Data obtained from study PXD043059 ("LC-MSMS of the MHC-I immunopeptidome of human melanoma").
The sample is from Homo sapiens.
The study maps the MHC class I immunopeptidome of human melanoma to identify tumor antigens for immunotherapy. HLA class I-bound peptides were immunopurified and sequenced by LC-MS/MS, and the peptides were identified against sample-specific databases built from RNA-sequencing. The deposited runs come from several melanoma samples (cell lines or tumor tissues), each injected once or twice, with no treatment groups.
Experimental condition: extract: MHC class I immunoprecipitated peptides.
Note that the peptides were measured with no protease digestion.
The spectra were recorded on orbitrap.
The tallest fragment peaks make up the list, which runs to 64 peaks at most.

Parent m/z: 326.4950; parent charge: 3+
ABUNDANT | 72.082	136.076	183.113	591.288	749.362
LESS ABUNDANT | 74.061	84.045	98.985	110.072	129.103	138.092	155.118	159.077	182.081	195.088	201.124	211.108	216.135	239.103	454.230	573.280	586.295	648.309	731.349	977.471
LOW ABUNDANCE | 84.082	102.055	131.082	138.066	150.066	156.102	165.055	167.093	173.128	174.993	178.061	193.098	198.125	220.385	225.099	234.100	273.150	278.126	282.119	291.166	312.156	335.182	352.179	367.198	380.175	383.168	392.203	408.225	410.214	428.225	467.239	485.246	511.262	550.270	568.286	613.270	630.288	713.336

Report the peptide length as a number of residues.
It has 9 residues.

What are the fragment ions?
182.081  y1
239.103  y2
367.198  y3
454.230  y4
591.288  y5
648.309  y6
749.362  y7
573.280  y5-H2O
731.349  y7-H2O
211.108  b2-H2O
312.156  b3-H2O
102.055  a1
201.124  a2
977.471  parent
131.082  internal-TG-CO
159.077  internal-TG
167.093  internal-GH-CO
195.088  internal-GH
198.125  internal-SK-H2O
216.135  internal-SK
225.099  internal-HS
282.119  internal-GHS
383.168  internal-TGHS
410.214  internal-GHSK
72.082  Imm-V
74.061  Imm-T
84.045  Imm-E-H2O
84.082  Imm-K-NH3
110.072  Imm-H
136.076  Imm-Y

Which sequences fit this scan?
EVTGHSKGY
ID confidence: firm

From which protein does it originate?
Ribonucleoprotein PTB-binding 2 (RAVER2, Q9HCJ3), residues 177 to 185.

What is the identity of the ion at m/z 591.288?
The identity of the m/z 591.288 peak is y5: the last 5 residues (HSKGY), charge 1+.

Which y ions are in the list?
y1, y2, y3, y4, y5, y6 and y7.